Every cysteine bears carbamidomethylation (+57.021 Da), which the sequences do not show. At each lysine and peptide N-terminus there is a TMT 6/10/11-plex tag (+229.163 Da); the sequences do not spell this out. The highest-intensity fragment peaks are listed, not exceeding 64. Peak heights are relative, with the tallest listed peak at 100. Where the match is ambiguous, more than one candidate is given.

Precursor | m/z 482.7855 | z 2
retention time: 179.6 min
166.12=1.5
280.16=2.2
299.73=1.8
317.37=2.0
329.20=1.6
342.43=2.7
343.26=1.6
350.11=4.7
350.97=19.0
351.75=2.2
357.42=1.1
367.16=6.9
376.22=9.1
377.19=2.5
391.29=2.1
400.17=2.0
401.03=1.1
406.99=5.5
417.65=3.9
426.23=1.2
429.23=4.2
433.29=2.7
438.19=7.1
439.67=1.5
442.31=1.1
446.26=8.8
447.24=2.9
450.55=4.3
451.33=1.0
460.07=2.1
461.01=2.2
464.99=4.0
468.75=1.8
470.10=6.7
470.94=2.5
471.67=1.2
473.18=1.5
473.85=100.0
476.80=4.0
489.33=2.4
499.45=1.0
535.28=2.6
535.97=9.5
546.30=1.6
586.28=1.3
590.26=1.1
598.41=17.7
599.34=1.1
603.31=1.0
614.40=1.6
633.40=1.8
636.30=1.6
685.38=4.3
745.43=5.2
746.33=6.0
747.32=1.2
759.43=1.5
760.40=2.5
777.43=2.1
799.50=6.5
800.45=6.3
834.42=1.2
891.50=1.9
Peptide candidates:
1. VIGVSNF (98%)
Formula: C42[13C]4H74N9[15N]O12
Theoretical neutral mass: 963.5592 Da
Matched intensity: 45%
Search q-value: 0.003
Neutral mass: 963.556 Da
Order not fixed by the main ion series: V1-V4
Annotation:
280.16: y2+
350.11: y3-NH3+
367.16: y3+
473.85: precursor-H2O++
598.41: b4+
599.34: b4+ isotope
685.38: b5+
799.50: b6+

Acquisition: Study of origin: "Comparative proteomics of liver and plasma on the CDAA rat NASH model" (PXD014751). Origin (species): Rattus norvegicus. The sample: strain: Han Wistar (RjHan:WI); time: 12 weeks on diet; diet: CDAA and CSAA animals mixed in one TMT plex. Enzyme: trypsin. Fragmentation: CID; instrument: Orbitrap Fusion Lumos. MS2 resolution: low (0.5 m/z tolerance).